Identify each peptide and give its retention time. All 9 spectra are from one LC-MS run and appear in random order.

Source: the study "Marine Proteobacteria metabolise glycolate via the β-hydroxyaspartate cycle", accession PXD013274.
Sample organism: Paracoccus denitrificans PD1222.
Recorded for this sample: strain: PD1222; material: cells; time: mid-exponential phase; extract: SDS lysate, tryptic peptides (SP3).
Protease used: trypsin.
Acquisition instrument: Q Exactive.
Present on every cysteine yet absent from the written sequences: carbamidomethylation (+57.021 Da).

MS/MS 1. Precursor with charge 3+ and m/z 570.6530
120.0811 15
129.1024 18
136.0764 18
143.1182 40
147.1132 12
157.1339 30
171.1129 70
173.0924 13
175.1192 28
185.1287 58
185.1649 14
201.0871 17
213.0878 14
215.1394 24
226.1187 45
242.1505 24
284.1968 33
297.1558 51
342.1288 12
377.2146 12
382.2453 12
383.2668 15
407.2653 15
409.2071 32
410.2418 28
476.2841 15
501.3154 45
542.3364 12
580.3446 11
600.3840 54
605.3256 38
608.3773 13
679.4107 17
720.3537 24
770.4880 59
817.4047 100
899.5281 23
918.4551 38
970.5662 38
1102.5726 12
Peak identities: y1 +R (175.1192); y3 +TT (377.2146); y4 +V (476.2841); y5 +E (605.3256); y6 +D (720.3537); y7 +P (817.4047); y7^2 (409.2071); y8 +T (918.4551); y10 +AI (1102.5726); b2 +IA (185.1287); b3 +V (284.1968); b4 +V (383.2668); b6 +PQ (608.3773); b7 +A (679.4107); a2 (157.1339); int(PD) (213.0878); int(IT) (215.1394); int(PQ) (226.1187); int(PQA) (297.1558); int(PDE) (342.1288); int(PQAI) (410.2418)
Proposed sequence: IAVVPQAITPDEVTTR
Posterior probability: 99%
Probable second peptide in the scan: VAAEGLVGVAVR, 2+, precursor 570.84. Ions: b2 (171.1129); b3 (242.1505); y5 (501.3154); y6 (600.3840); y8 (770.4880); y9 (899.5281); y10 (970.5662)
RT (min): 70.9

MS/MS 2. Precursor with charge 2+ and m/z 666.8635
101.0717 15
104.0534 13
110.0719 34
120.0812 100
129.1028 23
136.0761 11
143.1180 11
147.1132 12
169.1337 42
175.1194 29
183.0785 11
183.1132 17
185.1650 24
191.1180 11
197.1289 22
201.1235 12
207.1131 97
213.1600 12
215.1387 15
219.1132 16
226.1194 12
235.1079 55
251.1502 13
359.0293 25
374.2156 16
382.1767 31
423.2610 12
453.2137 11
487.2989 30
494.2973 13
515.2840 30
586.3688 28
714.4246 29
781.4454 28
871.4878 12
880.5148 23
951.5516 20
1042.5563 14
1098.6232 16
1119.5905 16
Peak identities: y1 +K (147.1132); y3 +YL (423.2610); y4 +A (494.2973); y7 +TSV (781.4454); y8 +V (880.5148); y9 +A (951.5516); y10 +F (1098.6232); b2 +SF (235.1079); b3 +F (382.1767); b4 +A (453.2137); y1-H2O (129.1028); a2 (207.1131); int(VT-H2O) (183.1132); int(FA-CO) (191.1180); int(VT) (201.1235); int(FA) (219.1132); Imm-F (120.0812); Imm-Y (136.0761)
Proposed sequence: SFFAVTSVAYLK
Posterior probability: 99%
RT (min): 96.8

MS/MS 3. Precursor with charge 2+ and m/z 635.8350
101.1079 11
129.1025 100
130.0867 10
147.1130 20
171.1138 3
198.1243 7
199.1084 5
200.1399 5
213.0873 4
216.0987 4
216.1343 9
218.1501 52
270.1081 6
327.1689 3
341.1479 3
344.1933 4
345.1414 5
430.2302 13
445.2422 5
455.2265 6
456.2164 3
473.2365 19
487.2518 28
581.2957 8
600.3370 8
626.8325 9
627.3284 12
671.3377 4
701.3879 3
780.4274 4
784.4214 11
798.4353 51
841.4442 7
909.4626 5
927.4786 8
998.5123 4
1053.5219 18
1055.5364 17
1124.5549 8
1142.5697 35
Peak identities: y1 +K (147.1130); y2 +A (218.1501); y4 +PD (430.2302); y5 +G (487.2518); y6 +L (600.3370); y7 +T (701.3879); y8 +P (798.4353); y9 +E (927.4786); y10 +A (998.5123); y11 +G (1055.5364); y12 +S (1142.5697); b2 +KS (216.1343); b4 +GA (344.1933); b5 +E (473.2365); b7 +PT (671.3377); b8 +L (784.4214); b9 +G (841.4442); b11 +PD (1053.5219); b12 +A (1124.5549); y1-H2O (129.1025); y1-NH3 (130.0867); y2-H2O (200.1399); y8-H2O (780.4274); y9-H2O (909.4626); b2-H2O (198.1243); b2-NH3 (199.1084); b4-NH3 (327.1689); b5-H2O (455.2265); a1 (101.1079); a5 (445.2422); parent-H2O^2 (626.8325); parent-NH3^2 (627.3284); int(LG) (171.1138); int(PD) (213.0873); int(SGA) (216.0987); int(GPD) (270.1081); int(GPDA) (341.1479); int(SGAE) (345.1414); int(PTLGPD) (581.2957)
Proposed sequence: KSGAEPTLGPDAK
Posterior probability: 99%
RT (min): 16.5

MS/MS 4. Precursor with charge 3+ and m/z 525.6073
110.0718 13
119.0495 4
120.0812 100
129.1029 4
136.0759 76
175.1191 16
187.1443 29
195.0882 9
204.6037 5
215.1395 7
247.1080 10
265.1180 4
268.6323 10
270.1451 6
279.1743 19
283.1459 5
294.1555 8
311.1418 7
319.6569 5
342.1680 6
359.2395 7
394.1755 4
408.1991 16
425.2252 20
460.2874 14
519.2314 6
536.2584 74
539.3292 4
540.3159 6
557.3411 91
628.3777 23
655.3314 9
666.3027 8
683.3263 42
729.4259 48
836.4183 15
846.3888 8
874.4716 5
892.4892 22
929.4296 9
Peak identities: y1 +R (175.1191); y3 +AI (359.2395); y4 +T (460.2874); y5 +P (557.3411); y5^2 (279.1743); y6 +A (628.3777); y7 +T (729.4259); y8 +Y (892.4892); b2 +HG (195.0882); b3 +V (294.1555); b4 +N (408.1991); b4^2 (204.6037); b5 +Q (536.2584); b5^2 (268.6323); b6 +F (683.3263); b6^2 (342.1680); b7 +Y (846.3888); y5-H2O (539.3292); y5-NH3 (540.3159); y8-H2O (874.4716); b5-NH3 (519.2314); b6-NH3 (666.3027); b8-H2O (929.4296); a6 (655.3314); int(YT-H2O) (247.1080); int(YT) (265.1180); int(TAP) (270.1451); int(FY-CO) (283.1459); int(FY) (311.1418); Imm-H (110.0718); Imm-F (120.0812); Imm-Y (136.0759)
Proposed sequence: HGVNQFYTAPTAIR
Posterior probability: 99%
RT (min): 47.5

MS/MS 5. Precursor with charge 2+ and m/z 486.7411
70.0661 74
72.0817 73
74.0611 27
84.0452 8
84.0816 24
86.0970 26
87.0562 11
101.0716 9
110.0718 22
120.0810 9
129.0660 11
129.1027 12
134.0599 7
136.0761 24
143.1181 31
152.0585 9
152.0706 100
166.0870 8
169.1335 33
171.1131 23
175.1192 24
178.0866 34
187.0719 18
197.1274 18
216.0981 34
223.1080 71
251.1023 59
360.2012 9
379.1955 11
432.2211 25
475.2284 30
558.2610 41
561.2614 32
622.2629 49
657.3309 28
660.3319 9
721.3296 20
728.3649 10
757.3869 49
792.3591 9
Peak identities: y1 +R (175.1192); y4 +GAE (432.2211); y5 +E (561.2614); y6 +V (660.3319); y7 +P (757.3869); y7^2 (379.1955); b2 +TN (216.0981); a1 (74.0611); Imm-P (70.0661); Imm-V (72.0817); Imm-E-H2O (84.0452); Imm-N (87.0562)
Proposed sequence: TNPVEGAER
Posterior probability: 99%
RT (min): 13.4

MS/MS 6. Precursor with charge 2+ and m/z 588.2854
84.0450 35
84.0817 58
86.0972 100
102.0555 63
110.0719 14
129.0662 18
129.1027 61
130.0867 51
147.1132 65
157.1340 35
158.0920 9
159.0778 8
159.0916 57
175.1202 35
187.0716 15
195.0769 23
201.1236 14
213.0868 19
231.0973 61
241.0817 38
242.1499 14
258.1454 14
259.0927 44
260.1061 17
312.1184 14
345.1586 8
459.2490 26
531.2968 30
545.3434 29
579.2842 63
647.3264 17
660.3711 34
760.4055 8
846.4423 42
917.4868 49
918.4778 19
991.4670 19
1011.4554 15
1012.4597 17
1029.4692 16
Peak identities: y1 +K (147.1132); y4 +RLE (545.3434); y5 +D (660.3711); y6 +W (846.4423); y7 +A (917.4868); y7^2 (459.2490); b2 +EE (259.0927); b8 (1029.4692); y1-H2O (129.1027); y1-NH3 (130.0867); y2-H2O (258.1454); b2-H2O (241.0817); b3-H2O (312.1184); b8-H2O (1011.4554); a1 (102.0555); a2 (231.0973); parent-H2O^2 (579.2842); Imm-E-H2O (84.0450); Imm-K-NH3 (84.0817); Imm-L/I (86.0972); Imm-W (159.0916); b8-H2O M+1 (1012.4597)
Proposed sequence: EEAWDRLEK
Posterior probability: 90%
RT (min): 35.0

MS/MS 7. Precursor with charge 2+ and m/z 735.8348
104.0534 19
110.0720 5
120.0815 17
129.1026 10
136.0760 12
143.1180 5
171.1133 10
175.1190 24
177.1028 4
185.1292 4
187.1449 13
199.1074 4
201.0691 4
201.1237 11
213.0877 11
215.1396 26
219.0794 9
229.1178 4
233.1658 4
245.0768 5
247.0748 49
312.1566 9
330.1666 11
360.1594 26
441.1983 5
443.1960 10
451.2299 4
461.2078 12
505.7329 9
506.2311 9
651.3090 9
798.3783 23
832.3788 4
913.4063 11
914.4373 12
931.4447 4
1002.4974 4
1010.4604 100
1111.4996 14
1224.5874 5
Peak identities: y1 +R (175.1190); y3 +FE (451.2299); y5 +AE (651.3090); y6 +F (798.3783); y7 +D (913.4063); y8 +P (1010.4604); y8^2 (505.7329); y9 +T (1111.4996); y10 +I (1224.5874); b2 +MD (247.0748); b3 +I (360.1594); b4 +T (461.2078); b4-H2O (443.1960); a2 (219.0794); int(TP-CO) (171.1133); int(IT-CO) (187.1449); int(TP) (199.1074); int(DI-CO) (201.1237); int(PD) (213.0877); int(IT) (215.1396); int(DI) (229.1178); int(DIT-H2O) (312.1566); int(DIT) (330.1666); Imm-M (104.0534); Imm-F (120.0815); y8^2 M+1 (506.2311)
Proposed sequence: MDITPDFAEFER
Posterior probability: 99%
RT (min): 89.2

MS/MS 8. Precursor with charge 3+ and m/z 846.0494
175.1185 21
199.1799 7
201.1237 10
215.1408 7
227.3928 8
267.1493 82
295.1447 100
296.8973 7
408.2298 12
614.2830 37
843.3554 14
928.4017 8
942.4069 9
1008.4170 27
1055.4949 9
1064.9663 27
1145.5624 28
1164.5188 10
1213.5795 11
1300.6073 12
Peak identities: y1 +R (175.1185); y5 (614.2830); y7 +ND (843.3554); y8 +V (942.4069); y9 +L (1055.4949); y11 +GT (1213.5795); y12 +S (1300.6073); y17^2 (928.4017); y18^2 +C (1008.4170); y19^2 +L (1064.9663); b2 +FF (295.1447); b3 +I (408.2298); a2 (267.1493); int(TL) (215.1408)
Proposed sequence: FFILCTDDSHSGTLVNDGHMNR
Posterior probability: 99%
RT (min): 70.4

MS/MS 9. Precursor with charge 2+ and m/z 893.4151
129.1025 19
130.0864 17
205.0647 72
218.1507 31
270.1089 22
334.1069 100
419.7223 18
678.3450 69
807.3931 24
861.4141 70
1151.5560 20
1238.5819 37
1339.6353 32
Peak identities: y2 +AK (218.1507); y6 (678.3450); y7 +E (807.3931); y10 +SKE (1151.5560); y11 +S (1238.5819); y12 +T (1339.6353); b2 +M[Oxidation]G (205.0647); b3 +E (334.1069); y1-H2O (129.1025); y1-NH3 (130.0864); b3-CH4SO (270.1089); parent-CH4SO^2 (861.4141)
Proposed sequence: M[Oxidation]GELTSSKEEPAEYAK
Posterior probability: 99%
RT (min): 22.2